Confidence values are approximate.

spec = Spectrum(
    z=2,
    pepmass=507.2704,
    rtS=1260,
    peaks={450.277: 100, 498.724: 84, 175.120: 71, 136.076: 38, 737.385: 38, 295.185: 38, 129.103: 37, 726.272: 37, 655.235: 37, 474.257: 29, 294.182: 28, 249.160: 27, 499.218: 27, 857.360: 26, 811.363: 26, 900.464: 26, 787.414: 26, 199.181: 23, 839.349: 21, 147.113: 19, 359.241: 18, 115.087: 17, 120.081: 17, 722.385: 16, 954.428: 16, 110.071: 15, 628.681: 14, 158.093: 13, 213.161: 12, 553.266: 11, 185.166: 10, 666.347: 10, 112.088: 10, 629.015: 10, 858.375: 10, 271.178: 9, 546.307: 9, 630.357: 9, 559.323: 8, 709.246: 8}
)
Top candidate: IYALYQDK (99%)
PTMs: none | Theoretical neutral mass: 1012.5229 Da | Precursor mass error: +3.3 ppm | Explained intensity: 18% | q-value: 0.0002 | Protein match: ATP-dependent DNA helicase (SAMN02745219_02421, A0A1M6IUB1) | Observed mass: 1012.526 Da | Stretches of unproven order: I1-Y2, Y5-D7
Assigned peaks: 136.076 immonium Y, 737.385 y6, 129.103 y1-H2O, 249.160 a2, 147.113 y1, 553.266 y4, 666.347 y5

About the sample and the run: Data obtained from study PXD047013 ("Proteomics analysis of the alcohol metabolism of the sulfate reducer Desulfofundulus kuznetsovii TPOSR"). The sample analysed here came from Desulfofundulus sp. TPOSR. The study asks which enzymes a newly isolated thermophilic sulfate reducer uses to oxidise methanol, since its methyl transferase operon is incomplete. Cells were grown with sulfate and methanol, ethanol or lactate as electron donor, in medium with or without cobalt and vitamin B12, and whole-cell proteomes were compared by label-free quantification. Conditions of this sample: strain: TPOSR (DSM 110707); genome: GCF_011393055.1; material: cells; treatment: lactate (20 mM) as electron donor; time: mid-exponential phase. Proteolysis: trypsin. Tandem mass spectra were obtained on Orbitrap Exploris 480 by means of HCD fragmentation.